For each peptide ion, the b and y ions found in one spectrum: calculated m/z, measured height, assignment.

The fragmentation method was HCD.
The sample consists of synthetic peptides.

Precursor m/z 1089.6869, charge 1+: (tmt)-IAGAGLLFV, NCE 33
265.155 4 y2
343.254 60 b1
378.239 1 y3
414.291 48 b2
471.313 37 b3
542.350 45 b4
599.371 85 b5
712.456 100 b6
747.440 1 y8
825.540 62 b7
972.608 19 b8

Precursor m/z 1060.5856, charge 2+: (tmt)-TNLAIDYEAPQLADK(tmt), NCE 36
331.218 16 b1
376.276 100 y1
445.261 37 b2
491.303 25 y2
558.345 47 b3
562.340 27 y3
629.382 74 b4
675.424 17 y4
742.466 31 b5
803.482 4 y5
857.493 84 b6
900.535 83 y6
971.572 33 y7
1020.556 21 b7
1100.615 12 y8
1149.599 51 b8
1220.636 42 b9
1263.678 31 y9
1317.689 2 b10
1378.705 20 y10
1445.747 5 b11
1491.789 10 y11
1558.831 2 b12
1562.826 7 y12
1675.910 2 y13
1744.896 4 b14
1789.953 1 y14

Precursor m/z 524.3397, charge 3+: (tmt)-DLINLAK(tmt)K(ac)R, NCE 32
175.119 83 y1
345.197 51 b1
351.745 4 y3 2+
387.263 4 y4 2+
443.805 12 y5 2+
458.281 42 b2
500.827 14 y6 2+
557.369 21 y7 2+
571.365 34 b3
613.897 100 b7 2+
685.408 55 b4
698.950 41 b8 2+
702.482 5 y3
773.519 5 y4
798.492 10 b5
886.604 2 y5
1000.646 4 y6

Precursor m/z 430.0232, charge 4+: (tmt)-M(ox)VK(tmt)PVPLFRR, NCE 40
166.114 2 y2 2+
175.119 100 y1
239.648 5 y3 2+
296.190 2 y4 2+
331.220 5 y2
344.716 68 y5 2+
377.206 19 b1
394.250 2 y6 2+
414.606 4 y8 3+
417.270 31 b3 2+
442.777 16 y7 2+
447.629 6 y9 3+
476.274 3 b2
478.288 15 y3
591.373 11 y4
621.406 2 y8 2+
670.940 12 y9 2+
688.425 66 y5
787.494 3 y6
884.547 14 y7

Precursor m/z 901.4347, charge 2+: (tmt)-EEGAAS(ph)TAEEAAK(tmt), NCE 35
359.213 62 b1
376.276 100 y1
447.313 44 y2
488.255 52 b2
518.350 53 y3
545.277 36 b3
616.314 52 b4
647.393 33 y4
687.351 33 b5
776.435 19 y5
847.472 19 y6
948.520 20 y7
1186.555 17 y9
1257.593 11 y10

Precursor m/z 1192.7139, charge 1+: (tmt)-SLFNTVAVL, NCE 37
317.202 87 b1
430.286 92 b2
577.355 64 b3
691.398 100 b4
792.445 96 b5
891.514 45 b6
962.551 38 b7
1061.619 5 b8

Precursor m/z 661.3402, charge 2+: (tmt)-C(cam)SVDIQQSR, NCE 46
175.119 28 y1
262.151 8 y2
390.210 22 y3
477.233 20 b2
518.268 5 y4
576.301 10 b3
631.352 44 y5
691.328 100 b4
746.379 4 y6
804.412 10 b5
845.448 2 y7
932.480 10 y8

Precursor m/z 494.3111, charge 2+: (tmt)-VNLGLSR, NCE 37
175.119 67 y1
262.151 7 y2
329.239 27 b1
375.235 2 y3
432.257 12 y4
443.282 48 b2
545.341 10 y5
556.366 20 b3
613.387 100 b4
659.383 41 y6
726.471 43 b5
813.503 25 b6

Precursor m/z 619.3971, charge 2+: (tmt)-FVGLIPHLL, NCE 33
245.186 4 y2
377.239 4 b1
382.245 7 y3
476.307 4 b2
479.298 29 y4
497.308 62 b7 2+
533.328 7 b3
553.850 12 b8 2+
646.413 51 b4
759.497 100 b5
856.549 1 b6
993.608 2 b7

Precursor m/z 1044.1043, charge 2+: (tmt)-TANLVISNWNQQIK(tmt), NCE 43
331.218 35 b1
376.276 57 y1
402.255 32 b2
489.360 23 y2
516.298 100 b3
617.418 13 y3
629.382 78 b4
728.450 62 b5
745.477 7 y4
841.534 18 b6
859.520 6 y5
928.567 6 b7
1042.609 6 b8
1045.599 2 y6
1159.642 1 y7
1228.689 1 b9
1246.674 3 y8
1342.732 2 b10
1359.758 2 y9

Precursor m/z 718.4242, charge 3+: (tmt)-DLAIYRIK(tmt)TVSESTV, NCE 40
118.086 26 y1
219.134 59 y2
306.166 6 y3
345.197 100 b1
458.281 44 b2
481.287 17 b6 2+
529.318 99 b3
537.829 3 b7 2+
642.402 84 b4
716.458 10 b8 2+
756.435 5 y11 2+
766.982 15 b9 2+
805.466 21 b5
812.977 4 y12 2+
816.516 9 b10 2+
848.496 10 y13 2+
860.032 11 b11 2+
905.038 33 y14 2+
924.553 26 b12 2+
961.567 5 b6
968.069 10 b13 2+
1074.651 6 b7
1079.615 5 y8
1192.699 5 y9

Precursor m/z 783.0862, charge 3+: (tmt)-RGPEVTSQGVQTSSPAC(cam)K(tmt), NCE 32
335.198 6 b4 2+
352.702 39 y4 2+
376.276 11 y1
386.271 3 b1
396.218 8 y5 2+
478.772 3 b7 2+
536.306 22 y2
542.801 14 b8 2+
554.287 3 y8 2+
571.312 42 b9 2+
607.344 22 y3
620.846 42 b10 2+
669.388 3 b4
684.875 67 b11 2+
704.396 100 y4
735.399 31 b12 2+
778.915 31 b13 2+
791.428 39 y5
822.431 39 b14 2+
878.460 36 y6
906.476 6 b16 2+
979.508 36 y7
1084.595 6 b8
1107.567 19 y8
1141.616 8 b9
1240.685 14 b10
1263.656 3 y10
1368.743 6 b11
1643.855 6 b14